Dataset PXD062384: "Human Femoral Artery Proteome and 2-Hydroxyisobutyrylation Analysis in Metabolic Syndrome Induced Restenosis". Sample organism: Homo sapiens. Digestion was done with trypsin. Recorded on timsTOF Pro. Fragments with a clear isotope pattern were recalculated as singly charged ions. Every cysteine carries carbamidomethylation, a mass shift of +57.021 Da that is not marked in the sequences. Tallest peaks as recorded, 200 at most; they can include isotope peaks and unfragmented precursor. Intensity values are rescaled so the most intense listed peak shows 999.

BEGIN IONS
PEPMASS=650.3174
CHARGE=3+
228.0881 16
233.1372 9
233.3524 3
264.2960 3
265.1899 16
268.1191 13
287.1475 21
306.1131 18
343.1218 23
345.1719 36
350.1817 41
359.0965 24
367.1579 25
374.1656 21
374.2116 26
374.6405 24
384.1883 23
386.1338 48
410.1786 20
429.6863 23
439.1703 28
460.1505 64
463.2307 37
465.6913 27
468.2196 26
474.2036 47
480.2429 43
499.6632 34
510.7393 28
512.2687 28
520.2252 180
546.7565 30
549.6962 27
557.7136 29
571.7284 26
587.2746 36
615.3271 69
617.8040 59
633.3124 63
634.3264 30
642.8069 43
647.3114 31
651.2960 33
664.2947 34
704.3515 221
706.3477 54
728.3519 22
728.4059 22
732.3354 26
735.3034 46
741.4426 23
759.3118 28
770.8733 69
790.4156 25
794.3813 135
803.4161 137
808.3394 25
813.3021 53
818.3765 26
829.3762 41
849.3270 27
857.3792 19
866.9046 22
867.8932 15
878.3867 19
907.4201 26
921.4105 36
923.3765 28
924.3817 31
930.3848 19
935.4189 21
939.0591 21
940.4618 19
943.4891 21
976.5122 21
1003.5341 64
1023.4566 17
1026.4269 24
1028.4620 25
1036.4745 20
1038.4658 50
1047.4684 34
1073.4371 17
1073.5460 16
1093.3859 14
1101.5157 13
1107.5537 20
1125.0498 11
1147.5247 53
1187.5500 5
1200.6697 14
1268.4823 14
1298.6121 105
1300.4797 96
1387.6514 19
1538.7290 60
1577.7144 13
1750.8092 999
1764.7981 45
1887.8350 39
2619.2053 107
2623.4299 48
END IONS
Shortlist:
#1 VVPDSCCKTVVALCGQR (secure)
PTMs: only the fixed ones; Formula: C79H137N25O26S3; Error: -1.3 ppm; Matched intensity: 44%; Bond coverage: 8 of 16; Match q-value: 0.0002; Taxon: Homo sapiens; Measured neutral mass: 1947.930 Da; Residues whose order the peaks leave open: P3-D4, S5-K8, C14-R17
Labelled peaks: 520.2252 [y4], 633.3124 [y5], 704.3515 [y6], 803.4161 [y7], 1003.5341 [y9], 1538.7290 [y13], 1750.8092 [y15], 1047.4684 [b9], 818.3765 [y14-18^2+], 866.9046 [y15-18^2+], 480.2429 [b5-18], 1298.6121 [b12-18], 706.3477 [b13-18^2+], 460.1505 [PDSC internal]